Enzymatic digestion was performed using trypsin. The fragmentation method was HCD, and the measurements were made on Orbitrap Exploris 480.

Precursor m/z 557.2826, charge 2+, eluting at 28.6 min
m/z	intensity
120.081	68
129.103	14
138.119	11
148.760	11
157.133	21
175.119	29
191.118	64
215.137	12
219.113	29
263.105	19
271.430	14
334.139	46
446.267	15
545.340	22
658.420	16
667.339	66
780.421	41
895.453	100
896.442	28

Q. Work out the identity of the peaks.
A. 175.119 = y1; 667.339 = y5; 780.421 = y6; 895.453 = y7; 219.113 = b2; 334.139 = b3; 191.118 = a2; 215.137 = IT internal; 120.081 = imm(F)

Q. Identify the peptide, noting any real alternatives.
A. AFDITYLDR
Estimated confidence: confident

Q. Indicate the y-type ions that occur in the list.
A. y1, y5, y6 and y7.

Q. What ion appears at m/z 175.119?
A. Ion y1 is the peak at m/z 175.119: the last residue (R), charge 1+.

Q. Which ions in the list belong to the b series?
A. b2 and b3.

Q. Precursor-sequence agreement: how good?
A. The expected m/z is 557.2824, making the error +0.4 ppm.